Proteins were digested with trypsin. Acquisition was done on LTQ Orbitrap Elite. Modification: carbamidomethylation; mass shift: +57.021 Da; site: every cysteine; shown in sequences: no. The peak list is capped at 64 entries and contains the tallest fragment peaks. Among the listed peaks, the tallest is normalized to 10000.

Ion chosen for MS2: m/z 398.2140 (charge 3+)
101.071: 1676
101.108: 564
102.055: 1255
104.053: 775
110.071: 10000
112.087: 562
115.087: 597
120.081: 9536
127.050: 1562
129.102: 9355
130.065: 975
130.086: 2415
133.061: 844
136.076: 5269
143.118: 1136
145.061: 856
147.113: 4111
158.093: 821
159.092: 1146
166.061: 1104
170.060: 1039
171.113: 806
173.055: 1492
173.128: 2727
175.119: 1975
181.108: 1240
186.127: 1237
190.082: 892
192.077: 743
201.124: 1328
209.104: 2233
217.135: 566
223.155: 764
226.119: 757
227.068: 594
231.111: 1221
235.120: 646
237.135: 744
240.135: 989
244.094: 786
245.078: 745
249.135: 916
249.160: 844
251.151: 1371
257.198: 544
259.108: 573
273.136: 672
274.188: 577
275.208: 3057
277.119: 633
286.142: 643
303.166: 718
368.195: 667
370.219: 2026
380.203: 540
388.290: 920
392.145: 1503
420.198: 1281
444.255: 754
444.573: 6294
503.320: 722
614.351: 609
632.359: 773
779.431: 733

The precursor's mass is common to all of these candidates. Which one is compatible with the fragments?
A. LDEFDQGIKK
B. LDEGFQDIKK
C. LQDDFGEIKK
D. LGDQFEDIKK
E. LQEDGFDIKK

D; LGDQFEDIKK. Matched b and y ions per candidate: 3 for A, 4 for B, 3 for C, 8 for D and 4 for E.

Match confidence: 99%
Ion assignments: imm. F (120.081), y1-H2O (129.102), y1 (147.113), y2 (275.208), y1-NH3 (130.086), imm. Q (101.071), int. FED (392.145), imm. E (102.055), a2 (143.118), y3 (388.290), b2 (171.113), y5 (632.359), y6 (779.431), y4 (503.320), y7 3+ (303.166), b3 (286.142), y5-H2O (614.351), imm. K (101.108), y2-H2O (257.198)